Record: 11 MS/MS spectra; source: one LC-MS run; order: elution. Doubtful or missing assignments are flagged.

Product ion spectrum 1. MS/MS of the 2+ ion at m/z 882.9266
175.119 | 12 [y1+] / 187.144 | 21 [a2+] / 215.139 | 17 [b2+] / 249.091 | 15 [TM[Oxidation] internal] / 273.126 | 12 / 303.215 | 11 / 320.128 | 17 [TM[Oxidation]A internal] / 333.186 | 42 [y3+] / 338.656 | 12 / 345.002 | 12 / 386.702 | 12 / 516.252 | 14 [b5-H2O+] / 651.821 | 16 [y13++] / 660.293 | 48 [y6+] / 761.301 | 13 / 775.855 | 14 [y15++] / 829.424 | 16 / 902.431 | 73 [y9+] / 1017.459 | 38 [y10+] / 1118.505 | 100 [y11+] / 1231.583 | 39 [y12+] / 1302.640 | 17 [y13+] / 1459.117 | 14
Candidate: TLTM[Oxidation]AITDGGKPDN[Deamidated]TGR (almost certain)
Bond coverage: 9 of 16
Stretches of unproven order: T1-L2, T3-M4, G9-K11, P12-N14, T15-G16

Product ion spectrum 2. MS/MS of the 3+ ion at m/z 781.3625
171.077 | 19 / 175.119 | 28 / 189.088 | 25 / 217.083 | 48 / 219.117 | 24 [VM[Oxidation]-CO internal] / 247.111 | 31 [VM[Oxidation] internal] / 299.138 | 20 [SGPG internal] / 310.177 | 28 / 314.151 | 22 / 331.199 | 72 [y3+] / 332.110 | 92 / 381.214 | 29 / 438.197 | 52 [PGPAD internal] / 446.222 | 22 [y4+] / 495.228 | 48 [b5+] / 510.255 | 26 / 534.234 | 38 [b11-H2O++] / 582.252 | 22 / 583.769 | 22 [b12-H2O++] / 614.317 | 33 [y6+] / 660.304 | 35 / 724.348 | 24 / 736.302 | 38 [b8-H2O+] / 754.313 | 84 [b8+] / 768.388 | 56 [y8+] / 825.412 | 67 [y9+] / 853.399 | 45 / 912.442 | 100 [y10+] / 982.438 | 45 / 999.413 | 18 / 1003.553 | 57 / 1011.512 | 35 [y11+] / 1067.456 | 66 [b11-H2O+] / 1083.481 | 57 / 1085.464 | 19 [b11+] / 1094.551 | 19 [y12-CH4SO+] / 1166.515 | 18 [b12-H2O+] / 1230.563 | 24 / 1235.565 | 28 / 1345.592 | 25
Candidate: SGNHVN[Deamidated]GSPFSVM[Oxidation]VSGPGPADPSK (highly likely)
Bond coverage: 10 of 23
Stretches of unproven order: S1-V5, N6-S8, P9-S11, V12-M13, P17-G18, P19-A20, P22-K24

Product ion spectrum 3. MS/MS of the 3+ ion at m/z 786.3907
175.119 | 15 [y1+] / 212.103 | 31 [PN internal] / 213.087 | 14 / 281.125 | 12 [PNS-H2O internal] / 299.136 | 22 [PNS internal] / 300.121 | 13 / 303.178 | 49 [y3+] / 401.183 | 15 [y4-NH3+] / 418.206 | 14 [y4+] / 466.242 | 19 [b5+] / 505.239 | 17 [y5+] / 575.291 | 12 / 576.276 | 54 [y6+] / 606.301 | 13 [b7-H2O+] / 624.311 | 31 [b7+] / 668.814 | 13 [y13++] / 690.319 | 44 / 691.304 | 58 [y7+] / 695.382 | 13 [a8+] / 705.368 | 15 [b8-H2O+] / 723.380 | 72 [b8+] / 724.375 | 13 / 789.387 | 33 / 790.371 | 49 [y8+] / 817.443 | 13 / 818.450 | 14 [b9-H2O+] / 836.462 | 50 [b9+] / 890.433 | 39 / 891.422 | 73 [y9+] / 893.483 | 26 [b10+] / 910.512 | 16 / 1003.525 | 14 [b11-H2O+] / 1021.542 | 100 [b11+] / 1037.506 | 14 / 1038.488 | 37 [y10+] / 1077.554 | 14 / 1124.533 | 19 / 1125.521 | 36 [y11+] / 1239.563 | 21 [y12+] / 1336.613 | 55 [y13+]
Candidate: GTGLHSAVLGQPNSFTVN[Deamidated]ASN[Deamidated]AGR (more likely than not) / GTGLHSAVLGQPN[Deamidated]SFTVNASN[Deamidated]AGR (less likely)
Same sequence; the site is what is uncertain.

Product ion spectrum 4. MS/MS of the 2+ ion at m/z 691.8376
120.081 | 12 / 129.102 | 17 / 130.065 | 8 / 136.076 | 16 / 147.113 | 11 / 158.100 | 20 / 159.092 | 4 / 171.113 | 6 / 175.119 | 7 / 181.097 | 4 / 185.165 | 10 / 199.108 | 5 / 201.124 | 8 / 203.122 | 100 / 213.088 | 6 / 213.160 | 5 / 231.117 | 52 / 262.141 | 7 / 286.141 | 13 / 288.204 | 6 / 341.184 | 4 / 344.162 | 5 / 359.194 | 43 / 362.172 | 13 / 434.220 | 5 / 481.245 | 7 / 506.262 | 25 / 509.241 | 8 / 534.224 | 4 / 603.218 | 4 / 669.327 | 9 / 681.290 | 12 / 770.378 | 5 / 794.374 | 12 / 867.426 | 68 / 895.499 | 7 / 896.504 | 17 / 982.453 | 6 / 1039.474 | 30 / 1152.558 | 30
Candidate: no confident match

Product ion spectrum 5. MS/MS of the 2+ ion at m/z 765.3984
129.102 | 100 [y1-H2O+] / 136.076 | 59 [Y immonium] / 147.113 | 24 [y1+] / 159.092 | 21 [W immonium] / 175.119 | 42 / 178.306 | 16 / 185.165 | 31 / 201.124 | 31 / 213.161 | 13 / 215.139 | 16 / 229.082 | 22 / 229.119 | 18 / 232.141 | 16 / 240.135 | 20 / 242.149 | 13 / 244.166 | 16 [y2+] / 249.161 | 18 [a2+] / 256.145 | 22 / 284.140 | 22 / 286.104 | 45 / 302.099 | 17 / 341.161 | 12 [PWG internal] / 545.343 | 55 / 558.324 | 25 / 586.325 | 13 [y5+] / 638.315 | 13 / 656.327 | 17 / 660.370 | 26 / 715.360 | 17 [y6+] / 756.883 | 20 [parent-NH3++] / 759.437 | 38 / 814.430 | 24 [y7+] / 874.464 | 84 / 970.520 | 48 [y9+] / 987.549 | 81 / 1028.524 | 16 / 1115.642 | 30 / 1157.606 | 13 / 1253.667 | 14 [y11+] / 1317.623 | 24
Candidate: LYPWGVVEVENPK (highly likely)
Bond coverage: 7 of 12
Stretches of unproven order: L1-Y2, P3-W4, G5-V6, V9-N11

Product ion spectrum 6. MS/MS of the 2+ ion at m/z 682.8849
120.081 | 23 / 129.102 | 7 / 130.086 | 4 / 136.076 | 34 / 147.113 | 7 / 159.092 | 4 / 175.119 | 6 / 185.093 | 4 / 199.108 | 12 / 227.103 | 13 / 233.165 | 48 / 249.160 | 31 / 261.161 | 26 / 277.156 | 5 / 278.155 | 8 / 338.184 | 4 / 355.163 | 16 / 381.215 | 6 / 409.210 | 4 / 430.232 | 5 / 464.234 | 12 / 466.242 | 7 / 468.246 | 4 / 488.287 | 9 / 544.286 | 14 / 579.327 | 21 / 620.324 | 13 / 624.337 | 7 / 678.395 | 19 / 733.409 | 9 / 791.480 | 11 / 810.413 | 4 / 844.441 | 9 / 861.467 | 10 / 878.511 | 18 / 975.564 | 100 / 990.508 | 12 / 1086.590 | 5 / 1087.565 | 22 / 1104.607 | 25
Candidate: unknown

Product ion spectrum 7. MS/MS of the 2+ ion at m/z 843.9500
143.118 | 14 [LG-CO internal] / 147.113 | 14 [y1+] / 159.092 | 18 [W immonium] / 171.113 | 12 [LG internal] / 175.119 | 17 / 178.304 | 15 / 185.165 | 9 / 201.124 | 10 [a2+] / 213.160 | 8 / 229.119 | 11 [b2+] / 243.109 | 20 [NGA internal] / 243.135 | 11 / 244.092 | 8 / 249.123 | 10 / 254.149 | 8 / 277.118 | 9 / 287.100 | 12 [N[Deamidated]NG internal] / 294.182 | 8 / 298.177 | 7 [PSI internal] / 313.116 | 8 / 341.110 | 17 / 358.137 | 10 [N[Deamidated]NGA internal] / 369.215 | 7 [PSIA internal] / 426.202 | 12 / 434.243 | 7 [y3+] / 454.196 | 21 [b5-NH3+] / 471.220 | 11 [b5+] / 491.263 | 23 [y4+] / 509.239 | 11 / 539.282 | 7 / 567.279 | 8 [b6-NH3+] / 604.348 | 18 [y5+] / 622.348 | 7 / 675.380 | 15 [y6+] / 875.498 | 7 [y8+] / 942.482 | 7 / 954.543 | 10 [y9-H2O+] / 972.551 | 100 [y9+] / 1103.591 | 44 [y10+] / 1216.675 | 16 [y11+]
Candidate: LN[Deamidated]NGALMPSIALGTWK (highly likely) / LNN[Deamidated]GALMPSIALGTWK (less likely)
Same sequence; the site is what is uncertain.
Bond coverage: 10 of 15
Stretches of unproven order: L1-N2, N3-A5, S9-I10, T14-W15

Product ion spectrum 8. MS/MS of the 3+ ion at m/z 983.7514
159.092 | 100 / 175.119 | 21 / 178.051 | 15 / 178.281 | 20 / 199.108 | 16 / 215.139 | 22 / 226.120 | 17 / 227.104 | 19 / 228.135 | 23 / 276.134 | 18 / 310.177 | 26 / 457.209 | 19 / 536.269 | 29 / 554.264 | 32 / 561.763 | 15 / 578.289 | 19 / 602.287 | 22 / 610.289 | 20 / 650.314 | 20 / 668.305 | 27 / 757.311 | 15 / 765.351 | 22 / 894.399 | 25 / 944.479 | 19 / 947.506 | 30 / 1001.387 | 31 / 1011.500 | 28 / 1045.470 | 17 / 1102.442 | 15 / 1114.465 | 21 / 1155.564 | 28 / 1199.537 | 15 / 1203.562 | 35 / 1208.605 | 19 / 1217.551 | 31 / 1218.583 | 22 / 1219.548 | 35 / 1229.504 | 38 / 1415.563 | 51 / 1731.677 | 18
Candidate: unassigned

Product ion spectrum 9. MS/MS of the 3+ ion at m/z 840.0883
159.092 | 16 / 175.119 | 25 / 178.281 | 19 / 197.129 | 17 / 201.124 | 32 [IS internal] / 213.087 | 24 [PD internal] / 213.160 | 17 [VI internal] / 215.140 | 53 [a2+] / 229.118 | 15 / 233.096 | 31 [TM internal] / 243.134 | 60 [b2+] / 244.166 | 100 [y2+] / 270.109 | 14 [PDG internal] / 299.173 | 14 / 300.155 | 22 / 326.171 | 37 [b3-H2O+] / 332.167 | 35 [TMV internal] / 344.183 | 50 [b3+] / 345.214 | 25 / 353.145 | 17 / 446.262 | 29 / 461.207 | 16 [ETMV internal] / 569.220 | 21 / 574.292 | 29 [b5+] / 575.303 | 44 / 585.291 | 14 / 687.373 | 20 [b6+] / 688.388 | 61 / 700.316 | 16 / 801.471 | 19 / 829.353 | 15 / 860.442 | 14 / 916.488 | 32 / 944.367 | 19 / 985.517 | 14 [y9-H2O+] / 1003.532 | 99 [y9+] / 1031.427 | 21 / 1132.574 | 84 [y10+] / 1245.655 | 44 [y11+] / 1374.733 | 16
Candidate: LETMVISPDGTELESEIIETSPK (highly likely)
Bond coverage: 8 of 22
Stretches of unproven order: L1-E2, M4-V5, S7-E12, S15-S21, P22-K23

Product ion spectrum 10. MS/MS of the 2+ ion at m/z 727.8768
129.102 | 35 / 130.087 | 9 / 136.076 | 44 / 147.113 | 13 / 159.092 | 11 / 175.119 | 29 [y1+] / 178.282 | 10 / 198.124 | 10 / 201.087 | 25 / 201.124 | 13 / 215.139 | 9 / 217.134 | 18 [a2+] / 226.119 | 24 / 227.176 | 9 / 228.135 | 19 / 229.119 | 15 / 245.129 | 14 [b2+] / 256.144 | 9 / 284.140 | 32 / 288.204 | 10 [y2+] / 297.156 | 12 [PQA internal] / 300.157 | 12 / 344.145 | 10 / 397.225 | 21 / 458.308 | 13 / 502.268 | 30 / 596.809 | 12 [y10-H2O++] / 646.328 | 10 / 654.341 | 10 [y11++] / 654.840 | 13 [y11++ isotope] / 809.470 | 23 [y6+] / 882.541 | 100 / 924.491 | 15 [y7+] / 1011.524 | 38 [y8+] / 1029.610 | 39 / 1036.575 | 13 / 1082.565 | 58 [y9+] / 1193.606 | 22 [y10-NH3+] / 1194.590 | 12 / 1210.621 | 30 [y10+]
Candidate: FPQASN[Deamidated]FNFLLR (almost certain)
Bond coverage: 8 of 11
Stretches of unproven order: F7-L10

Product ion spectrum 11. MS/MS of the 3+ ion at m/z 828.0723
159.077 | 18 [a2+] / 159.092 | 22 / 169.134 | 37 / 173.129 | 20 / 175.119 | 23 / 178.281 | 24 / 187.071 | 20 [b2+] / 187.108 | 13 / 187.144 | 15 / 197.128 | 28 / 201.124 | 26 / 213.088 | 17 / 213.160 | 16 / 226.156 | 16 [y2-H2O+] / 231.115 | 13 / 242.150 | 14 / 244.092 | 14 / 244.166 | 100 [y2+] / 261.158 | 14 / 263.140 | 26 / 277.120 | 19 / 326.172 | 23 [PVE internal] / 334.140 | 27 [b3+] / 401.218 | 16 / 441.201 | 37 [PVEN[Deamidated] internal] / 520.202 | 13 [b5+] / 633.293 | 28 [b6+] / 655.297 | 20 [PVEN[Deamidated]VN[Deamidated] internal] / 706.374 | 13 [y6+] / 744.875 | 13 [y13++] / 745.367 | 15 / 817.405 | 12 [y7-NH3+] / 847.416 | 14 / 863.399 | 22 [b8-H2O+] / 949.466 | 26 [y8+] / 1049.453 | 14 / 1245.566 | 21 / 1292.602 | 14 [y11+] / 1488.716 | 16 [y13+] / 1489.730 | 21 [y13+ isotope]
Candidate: DAFEGLFTIPVEN[Deamidated]VN[Deamidated]QFLSDPK (more likely than not) / DAFEGLFTIPVEN[Deamidated]VNQ[Deamidated]FLSDPK (less likely)
Same sequence; the site is what is uncertain.

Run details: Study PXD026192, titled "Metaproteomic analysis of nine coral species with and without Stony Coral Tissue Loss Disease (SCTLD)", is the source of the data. Recorded for this sample: organism: Pseudodiploria clivosa; material: coral nubbin (tissue with skeleton). Proteolytic enzyme: trypsin. Instrument used: Orbitrap Fusion Lumos.